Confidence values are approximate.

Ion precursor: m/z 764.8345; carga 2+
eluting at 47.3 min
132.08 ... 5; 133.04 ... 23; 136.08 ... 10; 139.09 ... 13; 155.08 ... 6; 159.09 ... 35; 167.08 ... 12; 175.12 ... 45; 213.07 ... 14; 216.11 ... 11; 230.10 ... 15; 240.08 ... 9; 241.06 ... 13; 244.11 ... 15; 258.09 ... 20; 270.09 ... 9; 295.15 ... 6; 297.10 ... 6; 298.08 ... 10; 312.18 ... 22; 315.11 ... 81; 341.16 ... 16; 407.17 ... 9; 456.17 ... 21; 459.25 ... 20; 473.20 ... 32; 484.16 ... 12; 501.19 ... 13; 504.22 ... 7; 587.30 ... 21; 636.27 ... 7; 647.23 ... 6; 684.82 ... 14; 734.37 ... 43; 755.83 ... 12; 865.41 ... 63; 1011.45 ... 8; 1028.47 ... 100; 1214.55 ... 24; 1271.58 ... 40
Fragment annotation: 175.12 -> y1 | 312.18 -> y2 | 459.25 -> y3 | 587.30 -> y4 | 734.37 -> y5 | 865.41 -> y6 | 1028.47 -> y7 | 1214.55 -> y8 | 1271.58 -> y9 | 684.82 -> y10(2+) | 258.09 -> b2 | 315.11 -> b3 | 501.19 -> b4 | 295.15 -> y2-NH3 | 1011.45 -> y7-NH3 | 240.08 -> b2-H2O | 297.10 -> b3-H2O | 133.04 -> a1 | 230.10 -> a2 | 473.20 -> a4 | 755.83 -> parent-H2O(2+) | 155.08 -> internal PG | 216.11 -> internal GW-CO | 244.11 -> internal GW | 341.16 -> internal PGW | 407.17 -> internal GWY | 504.22 -> internal PGWY | 136.08 -> immonium Y | 159.09 -> immonium W
Candidate: C[+57.0215]PGWYMFQFHR
P(correct): 99%
Lower-ranked matches: -
Modified residues: carbamidomethylation on C1; Molecular formula: C72H93N19O15S2; Monoisotopic mass: 1527.6540 Da; Intensity explained: 86%; Backbone bonds with an ion: 10 of 10; Species: Mus musculus

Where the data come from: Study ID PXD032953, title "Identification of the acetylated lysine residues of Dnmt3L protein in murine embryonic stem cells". Organism of origin: Mus musculus. Recorded for this sample: strain: embryonic stem cells; material: FLAG immunoprecipitate, gel band near 50 kDa; extract: anti-FLAG immunoprecipitation, in-gel trypsin/LysC digest. The peptides result from digestion with trypsin. Acquisition was done on Q Exactive.